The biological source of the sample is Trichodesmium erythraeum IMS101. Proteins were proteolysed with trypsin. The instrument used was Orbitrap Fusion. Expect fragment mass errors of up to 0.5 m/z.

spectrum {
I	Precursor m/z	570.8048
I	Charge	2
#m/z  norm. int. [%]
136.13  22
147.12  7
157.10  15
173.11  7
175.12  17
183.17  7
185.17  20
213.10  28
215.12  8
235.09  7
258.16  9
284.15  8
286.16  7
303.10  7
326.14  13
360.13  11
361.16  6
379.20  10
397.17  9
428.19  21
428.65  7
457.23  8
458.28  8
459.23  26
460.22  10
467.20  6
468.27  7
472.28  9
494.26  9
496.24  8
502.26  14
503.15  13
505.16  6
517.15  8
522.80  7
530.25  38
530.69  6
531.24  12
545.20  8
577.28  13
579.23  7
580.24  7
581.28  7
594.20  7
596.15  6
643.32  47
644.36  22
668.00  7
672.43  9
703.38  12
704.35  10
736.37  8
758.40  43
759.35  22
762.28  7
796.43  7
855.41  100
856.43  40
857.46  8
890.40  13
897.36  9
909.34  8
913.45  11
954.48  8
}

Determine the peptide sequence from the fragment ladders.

The precursor appears at m/z 570.8048 with charge 2+; its neutral mass is 1139.595 Da.

y series, C-terminal residue first, counted from water plus a proton (19.018):
y1 175.12: +156.10 = R
y3 360.13: +185.01 = a mass that would fit A + N, or G + K/Q
y4 459.23: +99.10 = V
y5 530.25: +71.02 = A
y6 643.32: +113.07 = L/I
y7 758.40: +115.08 = D
y8 855.41: +97.01 = P
Delta mass, final y ion to intact peptide (MH+): 285.19 = a mass that would fit E + R, or V + W

The b ladder begins at 1.007 (a proton) and is read from the N-terminus:
b2 173.11: +172.10 = a mass that would fit A + T, or D + G
b3 286.16: +113.05 = L/I

Combined: <172.10>LPDLAV<185.01>R. These steps give only the mass of each gap. L is written for L/I.

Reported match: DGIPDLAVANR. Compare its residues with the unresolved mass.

172.10 = DG (calculated 172.048)
185.01 = AN (calculated 185.080)
Its calculated mass is 1139.593 Da, and the precursor gives 1139.595.

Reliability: 99%
What each peak is: y1 (175.12), y3 (360.13), y4 (459.23), y5 (530.25), y6 (643.32), y7 (758.40), y8 (855.41), y8^2 (428.19), b2 (173.11), b3 (286.16), y1-H2O (157.10), b6-NH3 (594.20), a3 (258.16), y4 M+1 (460.22), y6 M+1 (644.36), y7 M+1 (759.35), y8 M+1 (856.43)